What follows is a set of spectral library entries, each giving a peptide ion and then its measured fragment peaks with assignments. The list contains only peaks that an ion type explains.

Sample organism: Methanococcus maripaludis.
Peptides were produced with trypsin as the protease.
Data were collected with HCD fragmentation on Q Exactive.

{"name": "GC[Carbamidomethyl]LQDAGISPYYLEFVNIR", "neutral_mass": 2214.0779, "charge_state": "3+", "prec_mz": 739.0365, "x": [157.098,175.119,185.093,190.065,200.140,201.124,214.119,215.140,218.060,228.135,233.129,240.135,242.150,243.135,244.093,246.128,249.160,258.145,261.124,271.177,274.122,277.155,288.204,299.140,315.131,327.134,329.182,330.146,331.144,348.155,357.178,361.188,372.152,385.220,402.183,402.247,406.199,424.188,459.203,484.287,501.316,511.221,517.209,537.272,546.236,556.217,574.230,627.258,631.359,645.268,648.384,657.349,666.315,684.275,685.265,700.866,702.289,759.416,777.427,787.378,797.362,813.380,815.373,884.393,890.511,902.405,999.460,1053.574,1144.510,1162.522,1216.639,1313.692,1325.585,1400.725], "RelativeIntensity": [5,17,6,5,3,2,2,5,29,3,30,14,6,7,9,2,11,3,23,3,2,5,8,4,2,3,4,2,11,10,9,3,5,8,4,28,3,15,6,2,35,6,4,3,2,3,6,3,2,6,84,6,4,2,2,2,8,7,100,2,5,2,9,6,71,8,2,51,3,9,17,25,4,11], "ann": ["int(SP-CO)","y1","int(SP)","a2","int(NI-CO)","int(IS)","int(VN)","int(LE-CO)","b2","int(NI)","int(PY-CO)","int(GIS-H2O)","int(LQ)","int(LE)","int(QD)","int(C[Carbamidomethyl]L-CO)","int(YL-CO)","int(GIS)","int(PY)","y2-NH3","int(C[Carbamidomethyl]L)","int(YL)","y2","int(YY-CO)","int(QDA)","int(YY)","int(AGIS)","int(SPY-H2O)","b3","int(SPY)","int(LQD)","int(FVN)","int(QDAG)","y3-NH3","int(C[Carbamidomethyl]LQ)","y3","int(YLE)","int(PYY)","b4","y4-NH3","y4","int(SPYY)","int(C[Carbamidomethyl]LQD)","int(PYYL)","a5","b5-H2O","b5","b6-H2O","y5-NH3","b6","y5","y10++","int(PYYLE)","b7-H2O","b7-NH3","y11++","b7","y6-H2O","y6","a8","b8-H2O","int(PYYLEF)","b8","b9-H2O","y7","b9","b10","y8","b11-H2O","b11","y9","y10","b12","y11"]}
Posterior probability: 99%

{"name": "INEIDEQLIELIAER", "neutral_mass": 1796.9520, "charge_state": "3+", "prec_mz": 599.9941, "x": [158.093,173.093,175.119,199.181,201.088,215.139,227.177,228.136,243.135,244.094,245.078,287.135,304.162,340.149,356.218,357.178,358.173,373.135,375.199,470.264,486.219,488.284,585.289,712.401,714.328,730.411,825.368,842.391,843.495,938.452,939.453,955.472,956.578], "RelativeIntensity": [9,5,29,10,6,9,5,8,15,10,6,7,13,5,9,29,6,10,36,12,8,39,10,9,12,100,8,25,41,5,6,10,8], "ann": ["y1-NH3","int(AE-CO)","y1","int(LI-CO)","int(AE)","int(EI-CO)","int(LI)","b2","int(EI)","int(NE)","int(DE)","y2-NH3","y2","b3-NH3","int(LIE)","b3","y3-NH3","int(DEQ)","y3","b4","int(IDEQ)","y4","b5","y6-H2O","b6","y6","b7-NH3","b7","y7","b8-NH3","b8-NH3 iso1","b8","y8"]}
Posterior probability: 99%

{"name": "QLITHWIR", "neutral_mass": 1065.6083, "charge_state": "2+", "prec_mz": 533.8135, "x": [74.061,84.045,86.097,101.072,110.072,112.088,158.093,175.119,187.144,197.129,211.120,214.155,215.140,224.140,225.124,239.114,242.150,288.203,306.175,324.146,337.224,338.207,347.693,352.199,355.235,356.699,413.241,425.194,439.255,457.257,469.784,474.283,524.807,525.303,538.277,575.332,576.315,594.315,611.343,694.379,695.365,712.390,808.450,825.475,938.561], "RelativeIntensity": [4,10,100,8,19,4,5,48,3,28,3,40,4,33,5,8,21,14,22,4,6,5,2,3,5,21,8,4,4,3,3,36,35,38,3,3,5,3,36,4,3,60,2,51,3], "ann": ["Imm-T","Imm-Q-NH3","Imm-L/I","a1","Imm-H","Imm-R-NH3","y1-NH3","y1","int(IT-CO)","int(IT-H2O)","int(TH-CO)","a2","int(IT)","b2-H2O","b2-NH3","int(TH)","b2","y2","y4++","int(HW)","b3-H2O","b3-NH3","y5-H2O++","int(ITH)","b3","y5++","y6++","int(THW)","b4-NH3","y3-NH3","y7++","y3","precursor-H2O++","precursor-NH3++","int(ITHW)","b5-H2O","b5-NH3","y4-NH3","y4","y5-H2O","y5-NH3","y5","y6-NH3","y6","y7"]}
Posterior probability: 99%

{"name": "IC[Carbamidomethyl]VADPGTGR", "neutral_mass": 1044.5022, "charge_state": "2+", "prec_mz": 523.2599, "x": [74.061,86.097,133.043,175.119,232.112,246.128,260.107,274.122,331.144,373.191,390.211,446.171,457.713,466.717,469.253,470.236,487.263,602.290,673.327,772.396,932.427], "RelativeIntensity": [2,40,3,5,13,8,6,28,3,5,1,3,1,1,1,3,100,5,17,23,4], "ann": ["Imm-T","Imm-L/I","Imm-C(cam)","y1","int(C[Carbamidomethyl]V-CO)","a2","int(C[Carbamidomethyl]V)","b2","int(C[Carbamidomethyl]VA)","b3","y4","int(C[Carbamidomethyl]VAD)","y9-H2O++","y9++","y5-H2O","y5-NH3","y5","y6","y7","y8","y9"]}
Posterior probability: 99%

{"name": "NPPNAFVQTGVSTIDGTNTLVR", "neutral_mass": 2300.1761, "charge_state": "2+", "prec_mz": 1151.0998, "x": [175.120,184.109,195.077,212.104,274.188,283.141,291.146,292.130,309.157,333.156,380.194,387.272,406.173,423.200,430.210,466.242,477.210,488.321,494.237,527.263,529.278,602.364,613.310,624.279,626.332,641.306,657.336,703.413,712.379,723.348,740.374,760.432,851.407,857.449,858.438,868.433,875.460,952.456,969.480,988.544,1037.042,1045.551,1085.071,1085.567,1089.592,1094.076,1108.544,1125.570,1142.590,1158.615,1176.625,1275.694,1314.702,1332.715,1415.753,1433.763,1543.810,1544.799,1561.822,1642.881,1643.877,1660.891,1807.961,1878.998,1993.044,2073.077,2090.099], "RelativeIntensity": [12,22,2,16,4,12,7,5,13,2,12,3,6,4,8,2,20,4,9,13,5,3,3,15,13,10,3,3,2,10,13,100,3,3,3,5,44,2,3,9,2,3,4,8,9,38,2,3,4,1,32,7,2,29,2,28,5,17,24,2,2,22,13,5,4,2,13], "ann": ["y1","a2","b2-NH3","b2","y2","int(PNA)","b3-H2O","b3-NH3","b3","int(NAF)","int(PPNA)","y3","b4-NH3","b4","int(PNAF)","a5","b5-NH3","y4","b5","int(PPNAF)","int(PNAFV)","y5","a6","b6-NH3","int(PPNAFV)","b6","int(PNAFVQ)","y6","a7","b7-NH3","b7","y7","b8-NH3","y8-H2O","y8-NH3","b8","y8","b9-NH3","b9","y9","y20-NH3++","y20++","y21-H2O++","y21-NH3++","y10","y21++","b11-NH3","b11","precursor-NH3++","y11-H2O","y11","y12","y13-H2O","y13","y14-H2O","y14","y15-H2O","y15-NH3","y15","y16-H2O","y16-NH3","y16","y17","y18","y19","y20-NH3","y20"]}
Posterior probability: 99%

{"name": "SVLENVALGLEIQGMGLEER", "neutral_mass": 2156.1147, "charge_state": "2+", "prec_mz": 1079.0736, "x": [159.113,169.098,175.119,186.124,187.108,214.119,215.140,242.150,243.135,244.094,282.182,285.157,300.157,300.192,304.162,325.152,343.162,357.178,411.225,429.235,433.206,456.245,525.268,526.254,603.312,624.337,625.321,642.348,695.370,696.361,713.386,734.355,791.372,919.435,1032.514,1161.561,1274.649,1331.667,1444.751,1515.788,1614.853,1728.902], "RelativeIntensity": [7,6,36,9,14,9,7,5,12,7,5,7,6,8,20,6,5,19,8,5,10,10,9,6,17,14,8,16,6,7,9,5,25,21,27,34,19,100,42,81,12,7], "ann": ["a2","b2-H2O","y1","int(NV-CO)","b2","int(NV)","int(LE-CO)","int(IQ)","int(LE)","int(EN)","b3-H2O","int(NVA)","int(GLE)","b3","y2","int(ENV-H2O)","int(ENV)","int(LEN)","b4-H2O","b4","y3","int(VLEN)","b5-H2O","b5-NH3","y5","b6-H2O","b6-NH3","b6","b7-H2O","b7-NH3","b7","y6","y7","y8","y9","y10","y11","y12","y13","y14","y15","y16"]}
Posterior probability: 99%